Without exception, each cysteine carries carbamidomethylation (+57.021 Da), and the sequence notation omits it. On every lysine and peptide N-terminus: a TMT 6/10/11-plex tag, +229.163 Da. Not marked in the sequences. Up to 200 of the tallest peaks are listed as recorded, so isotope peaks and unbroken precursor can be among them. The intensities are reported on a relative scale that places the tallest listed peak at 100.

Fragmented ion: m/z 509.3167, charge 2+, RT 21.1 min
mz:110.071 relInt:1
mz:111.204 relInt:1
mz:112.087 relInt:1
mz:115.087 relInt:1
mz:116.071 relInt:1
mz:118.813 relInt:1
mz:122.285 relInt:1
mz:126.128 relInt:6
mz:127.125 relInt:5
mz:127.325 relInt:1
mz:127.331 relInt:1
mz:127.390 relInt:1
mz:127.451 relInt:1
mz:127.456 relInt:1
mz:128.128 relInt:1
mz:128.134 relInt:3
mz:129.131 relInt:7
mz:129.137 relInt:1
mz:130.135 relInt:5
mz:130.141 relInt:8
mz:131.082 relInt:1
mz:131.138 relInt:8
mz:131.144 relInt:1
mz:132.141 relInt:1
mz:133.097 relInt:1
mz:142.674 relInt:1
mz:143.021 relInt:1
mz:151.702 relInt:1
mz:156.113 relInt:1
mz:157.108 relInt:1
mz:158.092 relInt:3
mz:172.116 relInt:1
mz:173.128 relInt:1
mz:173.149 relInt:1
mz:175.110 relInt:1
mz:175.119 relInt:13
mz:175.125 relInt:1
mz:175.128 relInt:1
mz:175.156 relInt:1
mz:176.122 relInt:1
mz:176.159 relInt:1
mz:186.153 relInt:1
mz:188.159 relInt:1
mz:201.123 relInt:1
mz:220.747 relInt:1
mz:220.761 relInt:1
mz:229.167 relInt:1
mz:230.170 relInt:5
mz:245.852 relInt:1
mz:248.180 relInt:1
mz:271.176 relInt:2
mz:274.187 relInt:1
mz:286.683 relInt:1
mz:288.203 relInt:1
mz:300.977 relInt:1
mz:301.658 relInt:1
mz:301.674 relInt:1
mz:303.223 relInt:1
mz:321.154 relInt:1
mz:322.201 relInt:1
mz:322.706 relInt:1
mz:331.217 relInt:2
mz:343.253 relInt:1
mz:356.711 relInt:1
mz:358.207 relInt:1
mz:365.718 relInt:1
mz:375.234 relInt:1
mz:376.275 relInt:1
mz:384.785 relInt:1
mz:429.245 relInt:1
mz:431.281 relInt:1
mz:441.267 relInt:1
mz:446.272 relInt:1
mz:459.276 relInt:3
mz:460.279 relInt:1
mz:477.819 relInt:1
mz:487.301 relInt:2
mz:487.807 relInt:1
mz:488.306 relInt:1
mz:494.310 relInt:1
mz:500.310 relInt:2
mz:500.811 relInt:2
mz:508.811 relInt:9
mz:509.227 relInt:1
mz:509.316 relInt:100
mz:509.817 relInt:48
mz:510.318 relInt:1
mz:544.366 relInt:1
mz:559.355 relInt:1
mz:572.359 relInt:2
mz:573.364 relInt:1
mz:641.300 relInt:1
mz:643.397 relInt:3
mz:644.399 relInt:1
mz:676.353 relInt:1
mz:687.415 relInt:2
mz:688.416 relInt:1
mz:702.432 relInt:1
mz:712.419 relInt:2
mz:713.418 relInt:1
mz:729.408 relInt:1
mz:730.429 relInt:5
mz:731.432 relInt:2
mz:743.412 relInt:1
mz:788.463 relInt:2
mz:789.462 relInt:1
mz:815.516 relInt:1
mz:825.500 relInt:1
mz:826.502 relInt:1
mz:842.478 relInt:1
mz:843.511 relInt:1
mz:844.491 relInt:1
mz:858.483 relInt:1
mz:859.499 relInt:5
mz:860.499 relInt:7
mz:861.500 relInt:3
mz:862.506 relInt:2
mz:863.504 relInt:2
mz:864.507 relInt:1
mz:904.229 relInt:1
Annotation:
  175.119 y1 +R
  288.203 y2 +L
  375.234 y3 +S
  446.272 y4 +A
  559.355 y5 +I
  687.415 y6 +Q
  331.217 b1 +T
  459.276 b2 +Q
  572.359 b3 +I
  643.397 b4 +A
  730.429 b5 +S
  843.511 b6 +L
  157.108 y1-H2O
  158.092 y1-NH3
  271.176 y2-NH3
  358.207 y3-NH3
  429.245 y4-NH3
  441.267 b2-H2O
  712.419 b5-H2O
  825.500 b6-H2O
  303.223 a1
  431.281 a2
  544.366 a3
  702.432 a5
  815.516 a6
  500.310 prec-H2O^2+
  509.316 prec^2+
  173.128 SL-CO internal
  201.123 SL internal
  112.087 imm R-NH3
  230.170 whole tag
  126.128 reporter
  127.125 reporter
  128.128 reporter
  128.134 reporter
  129.131 reporter
  129.137 reporter
  130.135 reporter
  130.141 reporter
  131.138 reporter
  131.144 reporter
  132.141 reporter iso1
  460.279 b2 iso1
  500.811 prec-H2O^2+ iso1
  509.817 prec^2+ iso1
  510.318 prec^2+ iso2
  573.364 b3 iso1
  644.399 b4 iso1
  688.416 y6 iso1
  713.418 b5-H2O iso1
  731.432 b5 iso1
  826.502 b6-H2O iso1
Suggested sequence: TQIASLR
Confidence: 99%
Modifications: only the fixed ones
Chemical formula: C41[13C]4H81N12[15N]O13
Cleavages seen: 6 of 6
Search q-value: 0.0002

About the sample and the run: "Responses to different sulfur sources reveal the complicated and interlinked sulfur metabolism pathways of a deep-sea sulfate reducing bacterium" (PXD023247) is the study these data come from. The origin of the sample is Oceanidesulfovibrio marinus. Experimental condition: run type: fraction series; strain: CS1; material: cells. Digestion was done with trypsin. Acquired on Q Exactive Plus with HCD.